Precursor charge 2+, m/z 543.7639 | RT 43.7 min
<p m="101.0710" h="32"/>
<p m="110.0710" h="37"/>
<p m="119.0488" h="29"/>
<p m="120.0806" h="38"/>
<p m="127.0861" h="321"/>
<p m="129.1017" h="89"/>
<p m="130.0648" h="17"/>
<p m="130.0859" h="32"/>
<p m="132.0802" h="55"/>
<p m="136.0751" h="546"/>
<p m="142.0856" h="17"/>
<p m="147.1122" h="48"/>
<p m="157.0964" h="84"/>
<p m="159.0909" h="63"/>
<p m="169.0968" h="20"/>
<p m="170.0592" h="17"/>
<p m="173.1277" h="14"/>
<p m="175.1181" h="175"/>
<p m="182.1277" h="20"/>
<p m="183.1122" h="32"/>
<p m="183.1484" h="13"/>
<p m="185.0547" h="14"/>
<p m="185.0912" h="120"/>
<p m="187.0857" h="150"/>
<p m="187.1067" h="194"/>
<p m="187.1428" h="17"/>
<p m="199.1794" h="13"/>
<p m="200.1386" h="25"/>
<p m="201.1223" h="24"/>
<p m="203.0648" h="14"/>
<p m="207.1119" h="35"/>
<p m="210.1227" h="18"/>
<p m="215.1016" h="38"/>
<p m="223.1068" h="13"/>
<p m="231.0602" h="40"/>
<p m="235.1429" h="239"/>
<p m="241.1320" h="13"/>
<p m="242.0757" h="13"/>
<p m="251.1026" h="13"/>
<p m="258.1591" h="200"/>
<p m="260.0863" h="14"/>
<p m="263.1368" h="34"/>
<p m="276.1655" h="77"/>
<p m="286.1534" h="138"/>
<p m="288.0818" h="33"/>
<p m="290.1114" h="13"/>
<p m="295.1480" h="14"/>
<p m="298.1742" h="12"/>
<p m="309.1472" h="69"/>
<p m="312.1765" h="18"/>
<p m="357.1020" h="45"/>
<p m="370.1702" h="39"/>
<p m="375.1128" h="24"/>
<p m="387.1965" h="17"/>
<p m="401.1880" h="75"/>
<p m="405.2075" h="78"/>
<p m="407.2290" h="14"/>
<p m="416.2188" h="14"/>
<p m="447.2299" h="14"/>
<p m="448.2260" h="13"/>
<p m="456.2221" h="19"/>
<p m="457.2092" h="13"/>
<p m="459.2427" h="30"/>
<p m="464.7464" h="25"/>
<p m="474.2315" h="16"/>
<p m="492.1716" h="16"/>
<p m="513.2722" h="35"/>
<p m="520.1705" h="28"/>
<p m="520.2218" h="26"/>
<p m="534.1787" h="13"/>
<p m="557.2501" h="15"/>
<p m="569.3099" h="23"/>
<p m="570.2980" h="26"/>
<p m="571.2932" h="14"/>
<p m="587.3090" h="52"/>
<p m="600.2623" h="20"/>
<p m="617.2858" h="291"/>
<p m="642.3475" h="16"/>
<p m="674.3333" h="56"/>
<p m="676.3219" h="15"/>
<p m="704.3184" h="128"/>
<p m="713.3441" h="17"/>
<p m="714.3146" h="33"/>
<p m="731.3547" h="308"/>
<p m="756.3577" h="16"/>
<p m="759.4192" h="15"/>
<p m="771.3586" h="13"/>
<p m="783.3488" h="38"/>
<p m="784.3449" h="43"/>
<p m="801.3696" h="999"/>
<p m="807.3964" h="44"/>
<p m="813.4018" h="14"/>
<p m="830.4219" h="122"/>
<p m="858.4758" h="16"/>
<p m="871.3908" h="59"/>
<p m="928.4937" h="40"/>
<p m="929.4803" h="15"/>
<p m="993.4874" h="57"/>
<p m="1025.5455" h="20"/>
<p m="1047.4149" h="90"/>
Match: VWPSPDETR (confident)
Formula: C48H71N13O16
Theoretical neutral mass: 1085.5142 Da
Error: -0.9 ppm
Matched intensity: 37%
Species: Vibrio cholerae
Order not fixed by the main ion series: V1-W2, P5-D6
Assignments:
immonium W 159.0909
y1 175.1181
a2 258.1591
y2 276.1655
b2 286.1534
y5²⁺ 309.1472
y3-H2O 387.1965
y7²⁺ 401.1880
y3 405.2075
y5-NH3 600.2623
y5 617.2858
y6 704.3184
y7-NH3 784.3449
y7 801.3696

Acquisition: Species of origin: Vibrio cholerae O1 biovar El Tor str. N16961. The sample: material: cell lysate immunoprecipitate; genotype: wild type with SPA-tagged vcdP over-expression plasmid; treatment: anti-FLAG pull-down; medium: LB; time: mid-log phase. Protease used: trypsin. The spectra come from Q Exactive Plus, and fragmentation was by HCD.